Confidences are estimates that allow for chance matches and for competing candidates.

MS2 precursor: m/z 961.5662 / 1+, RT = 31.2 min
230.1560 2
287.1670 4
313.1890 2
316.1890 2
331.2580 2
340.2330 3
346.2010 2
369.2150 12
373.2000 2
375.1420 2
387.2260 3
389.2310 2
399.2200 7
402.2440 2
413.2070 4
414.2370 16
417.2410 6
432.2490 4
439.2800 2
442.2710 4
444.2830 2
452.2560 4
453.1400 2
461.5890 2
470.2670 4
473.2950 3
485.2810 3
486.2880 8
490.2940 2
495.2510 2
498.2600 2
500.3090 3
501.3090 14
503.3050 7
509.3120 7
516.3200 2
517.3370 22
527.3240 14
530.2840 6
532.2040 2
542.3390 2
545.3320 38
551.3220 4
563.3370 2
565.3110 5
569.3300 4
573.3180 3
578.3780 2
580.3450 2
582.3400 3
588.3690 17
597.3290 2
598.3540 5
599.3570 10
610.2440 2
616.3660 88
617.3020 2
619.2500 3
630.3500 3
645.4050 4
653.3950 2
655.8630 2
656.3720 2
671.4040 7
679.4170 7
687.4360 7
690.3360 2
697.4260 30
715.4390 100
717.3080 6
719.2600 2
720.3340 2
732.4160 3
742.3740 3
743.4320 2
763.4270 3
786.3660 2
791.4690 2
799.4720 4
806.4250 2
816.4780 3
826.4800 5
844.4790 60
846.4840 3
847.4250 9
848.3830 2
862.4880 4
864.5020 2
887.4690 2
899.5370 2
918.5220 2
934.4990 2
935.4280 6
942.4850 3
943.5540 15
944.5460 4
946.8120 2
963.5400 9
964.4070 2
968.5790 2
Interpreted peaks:
346.20 → y3 +VEV
417.24 → y4 +A
732.42 → y7 +TTI
230.16 → b2 +KT
432.25 → b4 +TT
545.33 → b5 +I
616.37 → b6 +A
715.44 → b7 +V
844.48 → b8 +E
399.22 → y4-H2O
414.24 → b4-H2O
527.32 → b5-H2O
598.35 → b6-H2O
599.36 → b6-NH3
697.43 → b7-H2O
826.48 → b8-H2O
517.34 → a5
588.37 → a6
687.44 → a7
816.48 → a8
943.55 → prec-H2O
944.55 → prec-NH3
316.19 → int(TTI)
387.23 → int(TTIA)
Peptide: KTTTIAVEV - 99%
Calculated monoisotopic mass: 960.5492 Da; Precursor error: +10.2 ppm; Share of listed intensity explained: 64%; Bonds covered: 6 of 8; Residues whose order the peaks leave open: K1-T2

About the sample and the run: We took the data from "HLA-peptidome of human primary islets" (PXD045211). Sample source (organism): Homo sapiens. The workflow contained no protease digestion step. Spectra from timsTOF SCP.